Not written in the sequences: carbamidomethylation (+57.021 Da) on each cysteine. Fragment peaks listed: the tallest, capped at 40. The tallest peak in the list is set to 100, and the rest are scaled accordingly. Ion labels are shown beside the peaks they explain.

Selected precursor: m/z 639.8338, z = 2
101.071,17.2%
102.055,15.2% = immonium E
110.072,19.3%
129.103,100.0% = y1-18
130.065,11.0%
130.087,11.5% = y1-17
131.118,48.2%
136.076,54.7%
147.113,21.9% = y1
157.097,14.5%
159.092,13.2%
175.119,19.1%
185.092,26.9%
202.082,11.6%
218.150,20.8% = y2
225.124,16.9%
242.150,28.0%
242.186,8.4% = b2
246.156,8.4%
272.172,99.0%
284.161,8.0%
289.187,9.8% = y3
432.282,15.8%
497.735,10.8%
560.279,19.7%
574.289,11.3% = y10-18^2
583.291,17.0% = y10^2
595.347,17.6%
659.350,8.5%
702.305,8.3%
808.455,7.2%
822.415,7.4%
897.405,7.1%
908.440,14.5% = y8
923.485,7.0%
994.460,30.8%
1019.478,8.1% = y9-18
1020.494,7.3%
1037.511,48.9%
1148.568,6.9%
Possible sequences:
- IKEFEDIDAAK (prob. 99%)
Formula: C57H91N13O20
Precursor mass error: +2.1 ppm
Share of listed intensity explained: 28%
Cleavages seen: 6 of 10
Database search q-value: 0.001
Source protein: Transcription initiation factor TFIID subunit 3 (Taf3, Q5HZG4)
Protein positions: 593-603
Precursor neutral mass: 1277.653 Da
Residues the ladder does not order: F4-D8

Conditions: Organism of origin: Mus musculus. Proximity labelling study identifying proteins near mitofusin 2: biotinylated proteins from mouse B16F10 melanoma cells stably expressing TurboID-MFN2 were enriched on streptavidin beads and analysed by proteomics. Experimental condition: strain: B16F10; material: cells; genotype: stable expression of TurboID-MFN2; extract: streptavidin pull-down of biotinylated proteins. Digestion of the proteins employed trypsin. The peptide ions were fragmented by HCD; the mass spectrometer was Q Exactive.